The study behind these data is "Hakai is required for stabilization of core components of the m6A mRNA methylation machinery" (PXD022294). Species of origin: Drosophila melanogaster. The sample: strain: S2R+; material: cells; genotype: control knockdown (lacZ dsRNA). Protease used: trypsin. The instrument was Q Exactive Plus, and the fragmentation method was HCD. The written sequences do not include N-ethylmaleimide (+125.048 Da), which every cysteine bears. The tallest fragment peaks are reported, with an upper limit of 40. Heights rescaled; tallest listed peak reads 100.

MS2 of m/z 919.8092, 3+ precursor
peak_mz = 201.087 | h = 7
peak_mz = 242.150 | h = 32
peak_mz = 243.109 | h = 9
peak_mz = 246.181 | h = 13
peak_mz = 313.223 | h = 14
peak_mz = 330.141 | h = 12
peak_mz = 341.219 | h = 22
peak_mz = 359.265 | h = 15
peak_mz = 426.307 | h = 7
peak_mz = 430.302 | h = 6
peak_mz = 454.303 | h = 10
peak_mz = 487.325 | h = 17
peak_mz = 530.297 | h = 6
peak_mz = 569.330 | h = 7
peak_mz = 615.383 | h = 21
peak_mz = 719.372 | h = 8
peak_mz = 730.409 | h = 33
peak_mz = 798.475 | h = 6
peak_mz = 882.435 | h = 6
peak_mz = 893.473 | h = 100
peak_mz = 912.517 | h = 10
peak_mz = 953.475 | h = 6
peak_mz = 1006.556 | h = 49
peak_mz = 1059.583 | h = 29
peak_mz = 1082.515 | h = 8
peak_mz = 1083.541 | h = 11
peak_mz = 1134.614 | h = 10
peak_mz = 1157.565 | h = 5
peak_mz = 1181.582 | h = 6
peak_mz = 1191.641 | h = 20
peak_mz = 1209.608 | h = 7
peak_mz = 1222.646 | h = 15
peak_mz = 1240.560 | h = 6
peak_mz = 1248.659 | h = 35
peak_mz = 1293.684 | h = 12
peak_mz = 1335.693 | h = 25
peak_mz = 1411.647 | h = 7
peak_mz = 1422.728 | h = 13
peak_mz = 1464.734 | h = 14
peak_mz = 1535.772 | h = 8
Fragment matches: [(246.181, "y2"), (359.265, "y3"), (430.302, "y4"), (487.325, "y5"), (615.383, "y6"), (730.409, "y7"), (893.473, "y8"), (1006.556, "y9"), (1134.614, "y10"), (1191.641, "y11"), (1248.659, "y12"), (1335.693, "y13"), (1464.734, "y14"), (1535.772, "y15"), (242.150, "b3"), (341.219, "b4"), (454.303, "b5"), (569.330, "b6"), (798.475, "b8"), (912.517, "b9"), (1059.583, "b10"), (530.297, "b10²⁺"), (1222.646, "b11"), (1293.684, "b12"), (1422.728, "b13"), (313.223, "a4"), (426.307, "a5"), (201.087, "int. AE"), (243.109, "int. GGQ"), (330.141, "int. SGGQ")]
Possible peptides:
1) AGIVLDKTNFYAESGGQIYDQGALVK	0.99
PTMs: none; Molecular formula: C124H193N31O40; Precursor error: +1.3 ppm; Bond coverage: 21 of 25; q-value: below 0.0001